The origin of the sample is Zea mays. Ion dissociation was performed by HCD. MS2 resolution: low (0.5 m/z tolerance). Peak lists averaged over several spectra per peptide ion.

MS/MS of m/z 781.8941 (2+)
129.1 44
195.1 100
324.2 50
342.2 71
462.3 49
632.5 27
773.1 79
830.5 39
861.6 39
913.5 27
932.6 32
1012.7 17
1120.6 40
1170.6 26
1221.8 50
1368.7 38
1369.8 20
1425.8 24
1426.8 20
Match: HGFTSTAGATVASIDK [0.99]
Calculated monoisotopic mass: 1561.7736 Da; Bond coverage: 9 of 15
Labelled peaks:
129.1: y1-H2O
195.1: b2
324.2: b3-H2O
342.2: b3
462.3: y4
632.5: y6
773.1: precursor-H2O++
830.5: b9
861.6: y9
913.5: b10-H2O
932.6: y10
1012.7: b11-H2O
1120.6: y12
1170.6: b13-H2O
1221.8: y13
1368.7: y14
1369.8: y14 isotope
1425.8: y15
1426.8: y15 isotope